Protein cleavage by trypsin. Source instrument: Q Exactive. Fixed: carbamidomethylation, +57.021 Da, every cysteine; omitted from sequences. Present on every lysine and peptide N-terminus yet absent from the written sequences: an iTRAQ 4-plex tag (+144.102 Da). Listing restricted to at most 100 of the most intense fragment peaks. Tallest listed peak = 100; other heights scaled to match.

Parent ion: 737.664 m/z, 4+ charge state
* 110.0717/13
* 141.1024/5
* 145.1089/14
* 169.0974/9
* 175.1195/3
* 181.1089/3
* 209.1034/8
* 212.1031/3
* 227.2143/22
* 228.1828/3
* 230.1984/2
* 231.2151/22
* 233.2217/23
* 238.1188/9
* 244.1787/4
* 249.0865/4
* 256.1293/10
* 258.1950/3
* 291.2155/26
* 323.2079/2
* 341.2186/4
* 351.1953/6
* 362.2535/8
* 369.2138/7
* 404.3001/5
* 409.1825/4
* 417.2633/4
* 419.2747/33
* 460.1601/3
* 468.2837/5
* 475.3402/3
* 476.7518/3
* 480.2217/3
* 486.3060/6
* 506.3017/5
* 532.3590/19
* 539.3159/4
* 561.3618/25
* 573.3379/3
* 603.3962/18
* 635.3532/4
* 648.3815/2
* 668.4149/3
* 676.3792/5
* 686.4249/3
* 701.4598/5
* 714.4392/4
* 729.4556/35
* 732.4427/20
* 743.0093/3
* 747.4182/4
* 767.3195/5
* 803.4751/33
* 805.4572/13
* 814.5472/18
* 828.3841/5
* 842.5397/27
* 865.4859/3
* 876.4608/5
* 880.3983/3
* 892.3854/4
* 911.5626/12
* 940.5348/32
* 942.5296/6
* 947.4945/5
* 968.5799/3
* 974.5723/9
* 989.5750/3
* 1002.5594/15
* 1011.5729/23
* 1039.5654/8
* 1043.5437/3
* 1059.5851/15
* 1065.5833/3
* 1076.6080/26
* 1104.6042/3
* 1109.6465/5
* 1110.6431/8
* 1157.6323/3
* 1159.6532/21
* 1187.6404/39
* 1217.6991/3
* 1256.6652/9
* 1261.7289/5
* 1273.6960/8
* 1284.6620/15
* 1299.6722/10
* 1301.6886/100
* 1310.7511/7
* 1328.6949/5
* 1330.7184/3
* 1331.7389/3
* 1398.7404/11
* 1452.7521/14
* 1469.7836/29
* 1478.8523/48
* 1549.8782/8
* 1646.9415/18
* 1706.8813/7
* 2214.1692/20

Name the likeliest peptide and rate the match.
SGKPAICGQNPAPASLVAHAEAIGAK
Confidence: probable, 90%
Lower-ranked matches: -

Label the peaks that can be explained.
291.2155 (y1), 362.2535 (y2), 419.2747 (y3), 532.3590 (y4), 603.3962 (y5), 732.4427 (y6), 803.4751 (y7), 940.5348 (y8), 1011.5729 (y9), 1110.6431 (y10), 1310.7511 (y12), 1478.8523 (y14), 1549.8782 (y15), 1646.9415 (y16), 561.3618 (b3), 729.4556 (b5), 842.5397 (b6), 1002.5594 (b7), 1059.5851 (b8), 1187.6404 (b9), 1301.6886 (b10), 1398.7404 (b11), 1469.7836 (b12), 1284.6620 (b10-NH3), 1452.7521 (b12-NH3), 1706.8813 (b15-H2O), 1256.6652 (b23-NH3²⁺), 701.4598 (a5), 974.5723 (a7), 1159.6532 (a9), 1273.6960 (a10), 141.1024 (int PA-CO), 169.0974 (int PA), 181.1089 (int AH-CO), 209.1034 (int AH), 212.1031 (int NP), 238.1188 (int PAS-H2O), 256.1293 (int PAS), 369.2138 (int PASL), 409.1825 (int AHAE), 460.1601 (int CGQN), 468.2837 (int PASLV), 110.0717 (imm. H), 145.1089 (whole tag)

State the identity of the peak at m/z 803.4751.
m/z 803.4751 represents y7, namely the last 7 residues (AEAIGAK), charge 1+.